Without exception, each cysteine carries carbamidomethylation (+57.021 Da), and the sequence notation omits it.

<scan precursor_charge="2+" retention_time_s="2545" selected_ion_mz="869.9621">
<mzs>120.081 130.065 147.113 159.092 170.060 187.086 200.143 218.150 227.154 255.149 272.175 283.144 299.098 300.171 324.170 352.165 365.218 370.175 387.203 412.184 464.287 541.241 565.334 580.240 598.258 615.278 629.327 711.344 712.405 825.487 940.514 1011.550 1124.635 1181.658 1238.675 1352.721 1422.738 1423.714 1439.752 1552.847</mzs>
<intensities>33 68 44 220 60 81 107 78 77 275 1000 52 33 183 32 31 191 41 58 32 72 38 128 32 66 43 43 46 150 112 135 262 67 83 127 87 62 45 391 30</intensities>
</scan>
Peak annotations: 147.113 is y1, 218.150 is y2, 365.218 is y3, 464.287 is y4, 565.334 is y5, 712.405 is y6, 825.487 is y7, 940.514 is y8, 1011.550 is y9, 1124.635 is y10, 1181.658 is y11, 1238.675 is y12, 1352.721 is y13, 1439.752 is y14, 1552.847 is y15, 300.171 is b2, 387.203 is b3, 1422.738 is y14-NH3, 541.241 is b5-NH3, 598.258 is b6-NH3, 711.344 is b7-NH3, 272.175 is a2, 120.081 is immonium F, 159.092 is immonium W
Top candidate: WISNGGLADIFTVFAK (prob. 99%)
Elemental formula: C83H123N19O22 | Theoretical neutral mass: 1737.9090 Da | Precursor mass error: +0.4 ppm | Observed mass: 1737.910 Da | Residues the ladder does not order: none

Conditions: Sample: Homo sapiens. Sample details: run type: fraction series; strain: Hep3B; material: cells; health: hepatocellular carcinoma; method: Q Exactive, data-dependent LC-MS/MS; fraction: fraction 22. Spectra were acquired by HCD fragmentation.